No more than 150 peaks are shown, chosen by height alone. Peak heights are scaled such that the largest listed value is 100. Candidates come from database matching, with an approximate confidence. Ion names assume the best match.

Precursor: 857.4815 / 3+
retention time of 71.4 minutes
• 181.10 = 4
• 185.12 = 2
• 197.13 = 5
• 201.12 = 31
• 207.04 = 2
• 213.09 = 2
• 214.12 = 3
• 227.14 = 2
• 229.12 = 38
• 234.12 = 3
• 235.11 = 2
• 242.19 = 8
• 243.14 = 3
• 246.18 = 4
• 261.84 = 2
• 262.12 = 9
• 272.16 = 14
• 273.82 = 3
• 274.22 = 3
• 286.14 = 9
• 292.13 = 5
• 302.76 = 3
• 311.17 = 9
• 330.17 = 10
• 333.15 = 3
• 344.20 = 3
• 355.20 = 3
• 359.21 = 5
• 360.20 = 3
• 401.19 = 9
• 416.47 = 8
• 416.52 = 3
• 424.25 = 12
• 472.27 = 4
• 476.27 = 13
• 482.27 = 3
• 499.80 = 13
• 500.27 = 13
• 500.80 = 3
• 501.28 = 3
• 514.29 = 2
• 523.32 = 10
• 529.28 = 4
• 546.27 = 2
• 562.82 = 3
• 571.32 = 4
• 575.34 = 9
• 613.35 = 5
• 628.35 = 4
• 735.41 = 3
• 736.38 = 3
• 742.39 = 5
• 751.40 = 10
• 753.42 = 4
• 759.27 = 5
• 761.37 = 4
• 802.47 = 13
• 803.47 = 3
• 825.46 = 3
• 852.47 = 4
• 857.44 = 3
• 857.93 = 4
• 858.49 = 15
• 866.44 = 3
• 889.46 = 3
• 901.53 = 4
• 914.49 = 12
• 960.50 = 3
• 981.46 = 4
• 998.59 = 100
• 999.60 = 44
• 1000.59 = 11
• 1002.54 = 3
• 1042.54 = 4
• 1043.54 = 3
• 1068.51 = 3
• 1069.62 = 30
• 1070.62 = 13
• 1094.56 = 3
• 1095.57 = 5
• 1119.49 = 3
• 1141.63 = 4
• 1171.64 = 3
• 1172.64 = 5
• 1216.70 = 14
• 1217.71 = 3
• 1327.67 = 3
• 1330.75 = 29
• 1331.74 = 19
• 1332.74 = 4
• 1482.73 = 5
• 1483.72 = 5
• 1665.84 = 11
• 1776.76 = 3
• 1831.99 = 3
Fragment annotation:
mz,ion
246.18,y2 +VK
476.27,y4 +TE
575.34,y5 +V
802.47,y7 +NL
901.53,y8 +V
998.59,y9 +P
499.80,y9++
1069.62,y10 +A
1216.70,y11 +F
1330.75,y12 +N
1171.64,y22++
229.12,b2 +VE
330.17,b3 +T
500.27,b5 +GL
613.35,b6 +L
1042.54,b10
1141.63,b11 +V
571.32,b11++
751.40,b14++ +VNF
482.27,b5-H2O
742.39,b14-H2O++
201.12,a2
197.13,int PV
214.12,int VN
234.12,int NF-CO
242.19,int LK
262.12,int NF
272.16,int TGL
311.17,int PVN
333.15,int NFA
424.25,int PVNL
523.32,int PVNLV
501.28,b5 isotope
803.47,y7 isotope
999.60,y9 isotope
1043.54,b10 isotope
1217.71,y11 isotope
Peptide candidates:
  VETGLLKPGM[Oxidation]VVNFAPVNLVTEVK: 0.99
Mods: oxidation on M10 | Share of listed intensity explained: 65% | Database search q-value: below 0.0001 | Organism: Drosophila melanogaster | Neutral mass: 2569.423 Da

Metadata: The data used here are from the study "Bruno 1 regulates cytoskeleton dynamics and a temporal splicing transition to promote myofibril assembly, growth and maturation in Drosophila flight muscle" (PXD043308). Material from Drosophila melanogaster was analysed. Enzyme: trypsin. Instrument used: Q Exactive HF. Fragmentation used: HCD.